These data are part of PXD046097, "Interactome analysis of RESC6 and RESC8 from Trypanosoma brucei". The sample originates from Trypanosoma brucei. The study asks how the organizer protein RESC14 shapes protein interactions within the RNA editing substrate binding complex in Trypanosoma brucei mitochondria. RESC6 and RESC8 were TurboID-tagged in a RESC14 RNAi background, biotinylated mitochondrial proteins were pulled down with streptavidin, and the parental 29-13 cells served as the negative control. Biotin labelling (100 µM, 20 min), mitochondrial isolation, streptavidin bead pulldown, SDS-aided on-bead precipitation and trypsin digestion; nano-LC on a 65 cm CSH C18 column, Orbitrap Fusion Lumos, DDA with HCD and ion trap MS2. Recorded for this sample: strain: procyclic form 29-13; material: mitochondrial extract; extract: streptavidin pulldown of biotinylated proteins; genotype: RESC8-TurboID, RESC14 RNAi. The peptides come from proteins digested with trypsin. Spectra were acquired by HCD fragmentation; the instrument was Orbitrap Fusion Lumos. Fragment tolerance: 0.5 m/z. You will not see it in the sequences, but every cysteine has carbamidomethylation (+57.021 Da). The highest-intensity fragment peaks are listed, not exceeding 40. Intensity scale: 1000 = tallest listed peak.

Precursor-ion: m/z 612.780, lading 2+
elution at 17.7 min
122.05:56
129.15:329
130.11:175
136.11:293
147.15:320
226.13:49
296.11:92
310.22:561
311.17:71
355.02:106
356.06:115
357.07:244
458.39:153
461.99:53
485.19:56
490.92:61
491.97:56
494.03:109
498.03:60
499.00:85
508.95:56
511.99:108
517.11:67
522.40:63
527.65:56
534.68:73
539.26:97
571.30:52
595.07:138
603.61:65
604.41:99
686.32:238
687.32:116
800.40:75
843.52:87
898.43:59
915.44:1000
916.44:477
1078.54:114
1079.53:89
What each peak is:
129.15,y1-H2O
136.11,Y immonium
147.15,y1
310.22,y2
458.39,b8(2+)
499.00,y8(2+)
522.40,y4-NH3
539.26,y4
571.30,b5
686.32,b6
687.32,b6 isotope
800.40,b7
898.43,b8-NH3
915.44,b8
916.44,b8 isotope
1078.54,b9
1079.53,b9 isotope
Matches:
- VERGEDNDYK - 99%
Elemental formula: C50H77N15O21; Calculated monoisotopic mass: 1223.5418 Da; Protein match: Uncharacterized protein (Tb04.2H8.690, Q583Y4); Measured neutral mass: 1223.545 Da; Residues the ladder does not order: V1-E2, R3-E5